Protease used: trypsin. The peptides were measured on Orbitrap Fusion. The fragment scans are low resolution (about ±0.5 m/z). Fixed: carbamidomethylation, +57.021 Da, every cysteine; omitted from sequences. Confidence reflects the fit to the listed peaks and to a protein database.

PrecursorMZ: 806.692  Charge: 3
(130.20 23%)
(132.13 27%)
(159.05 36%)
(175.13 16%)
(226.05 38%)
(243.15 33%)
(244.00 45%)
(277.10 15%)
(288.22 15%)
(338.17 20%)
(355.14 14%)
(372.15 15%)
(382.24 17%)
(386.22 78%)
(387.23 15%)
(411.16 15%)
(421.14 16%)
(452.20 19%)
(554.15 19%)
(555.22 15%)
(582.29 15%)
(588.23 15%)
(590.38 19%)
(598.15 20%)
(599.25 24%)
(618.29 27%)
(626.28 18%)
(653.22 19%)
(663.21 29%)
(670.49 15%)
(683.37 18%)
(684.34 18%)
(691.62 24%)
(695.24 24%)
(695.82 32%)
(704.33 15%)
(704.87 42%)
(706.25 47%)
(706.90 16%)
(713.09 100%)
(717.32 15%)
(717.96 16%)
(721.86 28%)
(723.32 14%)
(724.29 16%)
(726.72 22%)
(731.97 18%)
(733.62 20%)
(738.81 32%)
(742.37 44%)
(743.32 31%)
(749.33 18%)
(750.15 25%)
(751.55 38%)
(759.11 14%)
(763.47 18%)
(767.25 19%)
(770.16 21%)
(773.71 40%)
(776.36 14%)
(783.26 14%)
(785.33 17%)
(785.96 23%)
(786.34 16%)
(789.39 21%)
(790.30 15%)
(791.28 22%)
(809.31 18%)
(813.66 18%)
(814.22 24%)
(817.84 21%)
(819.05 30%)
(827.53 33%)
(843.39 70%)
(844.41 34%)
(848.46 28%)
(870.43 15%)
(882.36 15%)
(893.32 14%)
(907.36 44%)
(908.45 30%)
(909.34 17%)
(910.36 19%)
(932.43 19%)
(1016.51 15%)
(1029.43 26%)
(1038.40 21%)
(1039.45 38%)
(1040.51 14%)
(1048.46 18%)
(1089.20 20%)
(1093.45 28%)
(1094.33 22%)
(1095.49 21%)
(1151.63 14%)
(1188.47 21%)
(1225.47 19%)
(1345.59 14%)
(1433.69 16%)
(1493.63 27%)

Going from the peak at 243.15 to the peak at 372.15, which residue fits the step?
The difference is 129.00, which corresponds to glutamate (E), residue mass 129.04.

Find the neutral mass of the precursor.
2417.054 Da. Working: subtract the proton mass 1.00728 from the m/z, then multiply by 3.

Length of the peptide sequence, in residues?
Its length is 21 residues.

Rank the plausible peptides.
1. NQENIEGHSGTGTWTCM[+15.9949]IPNR (prob. 99%)

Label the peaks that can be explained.
* 175.13 = y1 +R
* 386.22 = y3 +PN
* 907.36 = y7
* 1093.45 = y8 +W
* 626.28 = y10++ +GT
* 817.84 = y14++
* 910.36 = y16++ +EG
* 243.15 = b2 +NQ
* 372.15 = b3 +E
* 599.25 = b5 +NI
* 785.33 = b7 +EG
* 663.21 = b13++
* 226.05 = b2-NH3
* 355.14 = b3-NH3
* 582.29 = b5-NH3
* 767.25 = b7-H2O
* 159.05 = imm W
* 387.23 = y3 iso1
* 908.45 = y7 iso1
* 1094.33 = y8 iso1